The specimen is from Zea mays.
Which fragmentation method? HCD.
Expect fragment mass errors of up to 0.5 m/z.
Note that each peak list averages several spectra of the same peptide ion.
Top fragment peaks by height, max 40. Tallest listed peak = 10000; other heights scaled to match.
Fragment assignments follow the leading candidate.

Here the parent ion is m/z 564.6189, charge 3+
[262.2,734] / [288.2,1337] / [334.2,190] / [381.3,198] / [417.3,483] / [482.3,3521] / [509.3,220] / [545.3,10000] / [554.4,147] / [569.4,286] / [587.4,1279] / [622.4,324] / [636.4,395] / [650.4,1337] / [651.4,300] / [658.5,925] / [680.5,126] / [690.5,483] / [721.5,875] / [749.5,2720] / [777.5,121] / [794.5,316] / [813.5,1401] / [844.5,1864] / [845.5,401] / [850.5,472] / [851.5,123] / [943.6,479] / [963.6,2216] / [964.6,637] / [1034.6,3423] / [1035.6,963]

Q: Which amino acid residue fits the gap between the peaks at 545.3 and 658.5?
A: The gap is 113.2, which matches leucine or isoleucine (L/I), residue mass 113.1.

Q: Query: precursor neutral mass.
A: 1690.835 Da, i.e. (m/z − 1.00728) × 3.

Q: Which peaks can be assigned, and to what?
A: y2 at 262.2, y5 at 545.3, y6 at 658.5, y8 at 844.5, y9 at 943.6, b6 at 650.4, b7 at 749.5, b9 at 963.6, b10 at 1034.6, a6 at 622.4, a7 at 721.5, b4 or b9^2 at 482.3, b6 13C at 651.4, y8 13C at 845.5, b9 13C at 964.6, b10 13C at 1035.6

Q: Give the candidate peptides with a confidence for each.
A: LC(cam)AHPAVVDAIPDADK
Confidence in the match: secure
Next best: n/a

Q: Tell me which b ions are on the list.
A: b6, b7, b9 and b10.

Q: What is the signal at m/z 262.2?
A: The ion at m/z 262.2 is y2, corresponding to the last 2 residues (DK), charge 1+.